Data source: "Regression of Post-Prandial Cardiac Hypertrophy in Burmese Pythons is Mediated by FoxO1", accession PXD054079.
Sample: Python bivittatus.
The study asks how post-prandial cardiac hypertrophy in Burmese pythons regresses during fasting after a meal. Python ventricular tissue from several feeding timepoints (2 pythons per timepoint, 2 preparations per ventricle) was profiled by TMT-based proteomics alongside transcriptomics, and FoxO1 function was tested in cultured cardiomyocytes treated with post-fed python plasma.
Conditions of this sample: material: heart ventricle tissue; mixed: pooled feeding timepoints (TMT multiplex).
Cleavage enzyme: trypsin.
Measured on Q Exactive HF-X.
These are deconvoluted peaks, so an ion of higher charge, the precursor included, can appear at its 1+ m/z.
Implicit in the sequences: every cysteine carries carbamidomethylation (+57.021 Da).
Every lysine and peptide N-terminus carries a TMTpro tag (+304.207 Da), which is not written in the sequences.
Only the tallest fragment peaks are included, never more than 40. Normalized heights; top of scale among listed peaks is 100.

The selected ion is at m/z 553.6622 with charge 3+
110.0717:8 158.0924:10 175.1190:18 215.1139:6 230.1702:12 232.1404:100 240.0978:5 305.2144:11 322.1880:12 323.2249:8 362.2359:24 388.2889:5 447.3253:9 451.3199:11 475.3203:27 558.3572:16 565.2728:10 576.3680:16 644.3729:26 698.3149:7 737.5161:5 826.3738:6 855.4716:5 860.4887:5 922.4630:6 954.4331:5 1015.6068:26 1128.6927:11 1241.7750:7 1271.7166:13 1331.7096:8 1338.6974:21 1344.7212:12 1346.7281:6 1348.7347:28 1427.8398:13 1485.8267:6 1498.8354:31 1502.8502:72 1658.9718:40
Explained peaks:
y1 +R 175.1190
y2 +G 232.1404
y6 644.3729
y8 +YD 922.4630
b1 +K 737.5161
b3 +YD 1015.6068
b4 +I 1128.6927
b5 +I 1241.7750
b7 +AD 1427.8398
y1-NH3 158.0924
y2-NH3 215.1139
prec 1658.9718
intact tag 305.2144
First choice: KYDIIADGR
Confidence in the match: 0.99
Modifications: only the fixed ones
Elemental formula: C62[13C]14H125N15[15N]4O21
Monoisotopic mass: 1657.9649 Da
Precursor error: -0.0 ppm
Precursor neutral mass: 1657.965 Da